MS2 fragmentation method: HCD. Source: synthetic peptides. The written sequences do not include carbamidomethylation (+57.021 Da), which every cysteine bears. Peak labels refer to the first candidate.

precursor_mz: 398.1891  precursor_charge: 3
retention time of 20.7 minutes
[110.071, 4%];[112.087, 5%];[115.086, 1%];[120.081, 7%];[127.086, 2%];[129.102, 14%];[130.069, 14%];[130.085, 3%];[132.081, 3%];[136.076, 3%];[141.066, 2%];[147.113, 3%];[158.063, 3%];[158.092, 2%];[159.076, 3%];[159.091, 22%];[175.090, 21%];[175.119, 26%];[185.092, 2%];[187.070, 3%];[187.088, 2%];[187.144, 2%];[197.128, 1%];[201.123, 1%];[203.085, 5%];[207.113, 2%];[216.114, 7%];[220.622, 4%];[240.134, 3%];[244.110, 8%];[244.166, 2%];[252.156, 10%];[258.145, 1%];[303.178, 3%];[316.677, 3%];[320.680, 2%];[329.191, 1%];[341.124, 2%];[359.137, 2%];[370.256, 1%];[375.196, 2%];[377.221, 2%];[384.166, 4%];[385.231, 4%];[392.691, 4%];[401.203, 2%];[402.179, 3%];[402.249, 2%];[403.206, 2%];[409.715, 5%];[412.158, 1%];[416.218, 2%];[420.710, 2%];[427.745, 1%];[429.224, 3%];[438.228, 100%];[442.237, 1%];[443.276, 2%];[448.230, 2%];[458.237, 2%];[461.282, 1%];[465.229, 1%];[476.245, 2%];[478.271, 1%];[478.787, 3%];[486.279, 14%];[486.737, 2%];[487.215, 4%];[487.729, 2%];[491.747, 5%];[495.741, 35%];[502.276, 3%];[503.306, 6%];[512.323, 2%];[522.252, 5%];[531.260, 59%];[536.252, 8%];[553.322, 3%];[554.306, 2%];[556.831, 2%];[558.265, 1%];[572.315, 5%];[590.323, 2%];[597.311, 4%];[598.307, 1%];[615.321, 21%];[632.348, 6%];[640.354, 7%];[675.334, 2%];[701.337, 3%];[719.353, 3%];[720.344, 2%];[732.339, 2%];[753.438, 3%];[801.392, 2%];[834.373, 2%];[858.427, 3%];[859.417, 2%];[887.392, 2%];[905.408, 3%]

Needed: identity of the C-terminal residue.
Arginine [R].

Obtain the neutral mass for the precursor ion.
Mass (neutral) 1191.545 Da, computed as (m/z − 1.00728) × 3.

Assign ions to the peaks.
y1 (175.119) | y4 (503.306) | y4²⁺ (252.156) | y5 (632.348) | y5²⁺ (316.677) | y6²⁺ (409.715) | y7²⁺ (438.228) | y8²⁺ (495.741) | y9²⁺ (531.260) | b2 (203.085) | y1-NH3 (158.092) | y3-NH3 (385.231) | y4-NH3 (486.279) | y5-NH3 (615.321) | y6-NH3²⁺ (401.203) | y7-NH3 (858.427) | y7-H2O²⁺ (429.224) | y8-H2O²⁺ (486.737) | y9-H2O²⁺ (522.252) | a2 (175.090) | AD-CO internal (159.076) | AD internal (187.070) | GW-CO internal (216.114) | GW internal (244.110) | TAR internal (329.191) | DGW internal (359.137) | ETAR internal (458.237) | immonium R-NH3 (112.087) | immonium W (159.091)

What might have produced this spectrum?
MADGWETARR (confidence 99%)